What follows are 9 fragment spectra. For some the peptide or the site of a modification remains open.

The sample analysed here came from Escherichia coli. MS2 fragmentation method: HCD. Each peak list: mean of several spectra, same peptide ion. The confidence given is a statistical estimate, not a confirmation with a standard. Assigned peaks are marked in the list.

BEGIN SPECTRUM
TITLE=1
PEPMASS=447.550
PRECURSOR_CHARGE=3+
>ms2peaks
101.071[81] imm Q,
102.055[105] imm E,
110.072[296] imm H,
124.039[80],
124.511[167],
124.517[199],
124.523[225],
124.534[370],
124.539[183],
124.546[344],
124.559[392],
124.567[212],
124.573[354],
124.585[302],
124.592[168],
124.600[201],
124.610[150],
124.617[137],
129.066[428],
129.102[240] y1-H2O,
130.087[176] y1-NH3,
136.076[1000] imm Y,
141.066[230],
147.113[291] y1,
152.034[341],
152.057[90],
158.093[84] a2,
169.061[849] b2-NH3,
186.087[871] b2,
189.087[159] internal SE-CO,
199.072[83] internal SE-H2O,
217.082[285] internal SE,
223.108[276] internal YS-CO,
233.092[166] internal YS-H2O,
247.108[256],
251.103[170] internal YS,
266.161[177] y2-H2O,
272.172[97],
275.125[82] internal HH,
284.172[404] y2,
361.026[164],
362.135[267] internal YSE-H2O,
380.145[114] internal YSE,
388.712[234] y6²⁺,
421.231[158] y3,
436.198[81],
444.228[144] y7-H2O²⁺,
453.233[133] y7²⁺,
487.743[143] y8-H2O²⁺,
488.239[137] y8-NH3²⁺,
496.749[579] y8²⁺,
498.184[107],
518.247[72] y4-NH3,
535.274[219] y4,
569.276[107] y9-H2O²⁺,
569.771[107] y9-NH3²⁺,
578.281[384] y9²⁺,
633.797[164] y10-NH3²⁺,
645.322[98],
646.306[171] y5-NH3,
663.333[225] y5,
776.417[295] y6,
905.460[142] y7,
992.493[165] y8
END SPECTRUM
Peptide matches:
1) GQYSELQNHHK - 0.99
Backbone bonds with an ion: 9 of 10

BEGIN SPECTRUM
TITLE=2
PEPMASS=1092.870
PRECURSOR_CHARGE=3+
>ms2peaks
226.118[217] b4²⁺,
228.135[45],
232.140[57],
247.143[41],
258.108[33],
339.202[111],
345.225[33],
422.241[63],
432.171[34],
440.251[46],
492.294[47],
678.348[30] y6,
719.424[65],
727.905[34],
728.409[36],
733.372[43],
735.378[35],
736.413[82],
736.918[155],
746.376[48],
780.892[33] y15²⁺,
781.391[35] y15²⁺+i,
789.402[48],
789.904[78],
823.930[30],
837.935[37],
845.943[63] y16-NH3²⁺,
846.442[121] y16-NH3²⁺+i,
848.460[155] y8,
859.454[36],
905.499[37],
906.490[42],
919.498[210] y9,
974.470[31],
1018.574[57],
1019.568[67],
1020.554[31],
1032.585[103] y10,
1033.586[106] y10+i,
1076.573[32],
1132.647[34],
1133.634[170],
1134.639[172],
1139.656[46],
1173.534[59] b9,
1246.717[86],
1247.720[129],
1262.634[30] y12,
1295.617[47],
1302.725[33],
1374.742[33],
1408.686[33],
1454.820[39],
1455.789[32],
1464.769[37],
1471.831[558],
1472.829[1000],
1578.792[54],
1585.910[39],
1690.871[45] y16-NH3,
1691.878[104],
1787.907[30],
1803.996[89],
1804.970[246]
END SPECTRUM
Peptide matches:
1) HLAEFWM[+15.9949]LEPEVAFANLN[+0.9840]DIAGLAEAM[+15.9949]LK - 0.50
2) HLAEFWM[+15.9949]LEPEVAFAN[+0.9840]LNDIAGLAEAM[+15.9949]LK - 0.35
Same sequence; the site is what is uncertain.

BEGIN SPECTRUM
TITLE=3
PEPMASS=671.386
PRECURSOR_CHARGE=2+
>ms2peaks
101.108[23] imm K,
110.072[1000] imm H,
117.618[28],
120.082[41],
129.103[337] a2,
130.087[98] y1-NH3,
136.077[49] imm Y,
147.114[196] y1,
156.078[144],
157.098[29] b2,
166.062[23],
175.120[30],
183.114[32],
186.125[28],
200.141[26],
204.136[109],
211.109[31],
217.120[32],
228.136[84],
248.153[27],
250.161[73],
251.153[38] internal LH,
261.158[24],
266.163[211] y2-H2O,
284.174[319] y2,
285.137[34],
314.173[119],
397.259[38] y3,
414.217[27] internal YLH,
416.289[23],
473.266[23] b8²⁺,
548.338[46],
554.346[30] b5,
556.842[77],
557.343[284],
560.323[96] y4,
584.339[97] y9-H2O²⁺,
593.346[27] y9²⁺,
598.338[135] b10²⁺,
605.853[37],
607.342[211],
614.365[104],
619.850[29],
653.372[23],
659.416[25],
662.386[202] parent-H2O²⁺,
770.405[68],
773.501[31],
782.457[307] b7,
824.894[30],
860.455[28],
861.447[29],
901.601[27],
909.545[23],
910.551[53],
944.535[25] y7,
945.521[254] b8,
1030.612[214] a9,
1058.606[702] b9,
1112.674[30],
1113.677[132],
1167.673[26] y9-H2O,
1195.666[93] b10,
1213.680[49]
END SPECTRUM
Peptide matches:
1) GVIQRLDYLHK - 0.99
Backbone bonds with an ion: 7 of 10

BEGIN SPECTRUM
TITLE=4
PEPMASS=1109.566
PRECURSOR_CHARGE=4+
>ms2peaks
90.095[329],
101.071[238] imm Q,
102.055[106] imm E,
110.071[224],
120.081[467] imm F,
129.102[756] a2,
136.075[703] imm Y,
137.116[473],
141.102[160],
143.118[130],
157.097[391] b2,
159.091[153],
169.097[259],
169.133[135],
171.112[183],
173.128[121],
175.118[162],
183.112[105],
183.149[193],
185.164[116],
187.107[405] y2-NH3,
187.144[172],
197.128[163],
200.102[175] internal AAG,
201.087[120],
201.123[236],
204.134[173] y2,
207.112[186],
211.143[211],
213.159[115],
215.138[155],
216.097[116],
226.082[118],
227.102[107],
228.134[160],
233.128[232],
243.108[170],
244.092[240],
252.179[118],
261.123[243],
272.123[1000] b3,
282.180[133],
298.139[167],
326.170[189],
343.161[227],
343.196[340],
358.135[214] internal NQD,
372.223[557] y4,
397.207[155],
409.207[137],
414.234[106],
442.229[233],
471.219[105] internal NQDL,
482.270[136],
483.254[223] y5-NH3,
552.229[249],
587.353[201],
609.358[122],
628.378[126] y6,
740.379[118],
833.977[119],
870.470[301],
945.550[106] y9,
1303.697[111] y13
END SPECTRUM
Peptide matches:
1) GVDVVAYANQDLVYSDLAAGRLDAALQDEVAASEGFLKQPAGK - 0.60
2) something unlisted - 0.40

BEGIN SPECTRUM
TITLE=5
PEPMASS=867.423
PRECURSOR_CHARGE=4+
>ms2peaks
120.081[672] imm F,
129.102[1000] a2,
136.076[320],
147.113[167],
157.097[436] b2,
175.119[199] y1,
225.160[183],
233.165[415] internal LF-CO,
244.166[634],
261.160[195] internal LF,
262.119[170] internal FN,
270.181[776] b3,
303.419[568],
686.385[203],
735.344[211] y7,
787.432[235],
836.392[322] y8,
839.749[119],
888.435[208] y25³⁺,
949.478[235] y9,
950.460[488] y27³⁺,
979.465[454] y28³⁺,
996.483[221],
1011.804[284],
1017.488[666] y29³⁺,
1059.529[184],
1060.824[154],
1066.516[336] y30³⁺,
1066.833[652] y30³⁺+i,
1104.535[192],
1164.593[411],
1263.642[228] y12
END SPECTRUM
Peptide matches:
1) GVLFNSGEFNGLDHEAAFNAIADKLTAM[+15.9949]GVGER - 0.90
Backbone bonds with an ion: 11 of 32

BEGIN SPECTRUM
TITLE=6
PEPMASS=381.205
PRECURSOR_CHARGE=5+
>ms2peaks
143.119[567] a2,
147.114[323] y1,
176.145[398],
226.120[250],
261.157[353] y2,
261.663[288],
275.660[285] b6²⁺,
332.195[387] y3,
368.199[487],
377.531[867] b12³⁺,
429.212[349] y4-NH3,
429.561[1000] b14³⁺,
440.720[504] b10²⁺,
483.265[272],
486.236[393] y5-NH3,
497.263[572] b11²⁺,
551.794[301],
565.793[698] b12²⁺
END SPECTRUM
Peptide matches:
1) GLKGGHSGGEIHVGLGNANK - 0.90
Backbone bonds with an ion: 8 of 19

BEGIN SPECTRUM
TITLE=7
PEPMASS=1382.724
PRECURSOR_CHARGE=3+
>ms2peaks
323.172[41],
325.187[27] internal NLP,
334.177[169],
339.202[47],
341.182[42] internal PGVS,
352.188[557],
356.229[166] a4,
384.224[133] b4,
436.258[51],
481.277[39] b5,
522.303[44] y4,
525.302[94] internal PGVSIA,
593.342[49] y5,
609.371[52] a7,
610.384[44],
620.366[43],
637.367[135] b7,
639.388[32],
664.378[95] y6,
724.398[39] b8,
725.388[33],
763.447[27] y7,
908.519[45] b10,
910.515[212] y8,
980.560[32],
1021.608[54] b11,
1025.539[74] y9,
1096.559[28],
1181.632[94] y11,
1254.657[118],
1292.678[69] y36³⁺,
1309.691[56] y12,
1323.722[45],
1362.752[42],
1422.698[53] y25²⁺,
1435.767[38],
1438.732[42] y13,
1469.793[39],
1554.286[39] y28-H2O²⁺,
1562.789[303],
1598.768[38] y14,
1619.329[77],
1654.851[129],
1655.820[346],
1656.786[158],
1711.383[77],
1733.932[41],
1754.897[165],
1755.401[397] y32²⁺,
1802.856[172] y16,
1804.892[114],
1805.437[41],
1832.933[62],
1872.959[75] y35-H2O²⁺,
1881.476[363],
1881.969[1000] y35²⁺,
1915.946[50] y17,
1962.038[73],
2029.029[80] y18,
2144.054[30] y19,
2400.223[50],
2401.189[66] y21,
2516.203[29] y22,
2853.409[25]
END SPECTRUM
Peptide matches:
1) GVNLPGVSIALPALAEKDKQ[+0.9840]DLIFGC[+57.0215]EQGVDFVAASFIR - 0.50
2) GVN[+0.9840]LPGVSIALPALAEKDKQDLIFGC[+57.0215]EQGVDFVAASFIR - 0.45
Same sequence; the site is what is uncertain.

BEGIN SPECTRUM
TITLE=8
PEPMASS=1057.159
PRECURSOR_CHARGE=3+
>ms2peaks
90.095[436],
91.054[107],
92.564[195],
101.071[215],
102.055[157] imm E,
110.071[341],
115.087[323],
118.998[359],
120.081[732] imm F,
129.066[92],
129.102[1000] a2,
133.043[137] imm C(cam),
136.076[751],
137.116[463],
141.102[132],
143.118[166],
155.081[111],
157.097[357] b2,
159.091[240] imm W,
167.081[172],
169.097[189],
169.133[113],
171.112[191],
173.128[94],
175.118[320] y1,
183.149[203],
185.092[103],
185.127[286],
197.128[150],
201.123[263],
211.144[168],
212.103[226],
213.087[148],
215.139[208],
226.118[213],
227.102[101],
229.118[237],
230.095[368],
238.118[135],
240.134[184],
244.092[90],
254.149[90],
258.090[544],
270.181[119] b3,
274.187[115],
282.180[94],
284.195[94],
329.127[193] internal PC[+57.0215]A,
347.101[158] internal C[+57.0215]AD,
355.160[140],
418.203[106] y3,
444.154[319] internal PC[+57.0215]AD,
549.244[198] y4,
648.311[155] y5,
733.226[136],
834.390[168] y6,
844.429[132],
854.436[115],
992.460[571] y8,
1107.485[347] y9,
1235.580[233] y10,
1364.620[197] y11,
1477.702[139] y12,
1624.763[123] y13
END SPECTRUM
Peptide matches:
1) GVLPC[+57.0215]ADCEGIETSLFLEKDGTWVMNER - 0.90
Backbone bonds with an ion: 13 of 27

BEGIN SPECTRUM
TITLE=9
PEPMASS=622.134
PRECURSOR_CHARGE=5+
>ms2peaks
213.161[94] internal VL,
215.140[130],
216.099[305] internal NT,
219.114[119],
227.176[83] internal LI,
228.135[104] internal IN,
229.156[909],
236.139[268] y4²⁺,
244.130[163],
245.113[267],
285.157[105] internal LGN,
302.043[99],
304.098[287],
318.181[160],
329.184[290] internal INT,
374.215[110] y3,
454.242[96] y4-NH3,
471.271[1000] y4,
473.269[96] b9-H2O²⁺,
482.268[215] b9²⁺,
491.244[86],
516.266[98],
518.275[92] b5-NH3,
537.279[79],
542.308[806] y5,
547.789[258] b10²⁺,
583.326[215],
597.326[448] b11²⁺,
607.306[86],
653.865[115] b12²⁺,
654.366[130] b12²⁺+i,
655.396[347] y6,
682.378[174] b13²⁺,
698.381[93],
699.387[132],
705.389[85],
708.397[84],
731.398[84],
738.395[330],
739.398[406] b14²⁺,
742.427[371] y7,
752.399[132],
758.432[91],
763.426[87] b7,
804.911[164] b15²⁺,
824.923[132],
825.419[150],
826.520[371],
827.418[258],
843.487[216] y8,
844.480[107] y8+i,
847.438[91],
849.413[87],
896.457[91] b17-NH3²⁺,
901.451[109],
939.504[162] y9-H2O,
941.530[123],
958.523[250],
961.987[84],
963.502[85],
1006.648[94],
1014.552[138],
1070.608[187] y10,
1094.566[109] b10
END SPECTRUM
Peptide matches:
1) HKAPTDLSLMVLGNMVTN[+0.9840]LINTSIAPAQR - 0.70
2) HKAPTDLSLMVLGNMVTNLIN[+0.9840]TSIAPAQR - 0.30
Same sequence; the site is what is uncertain.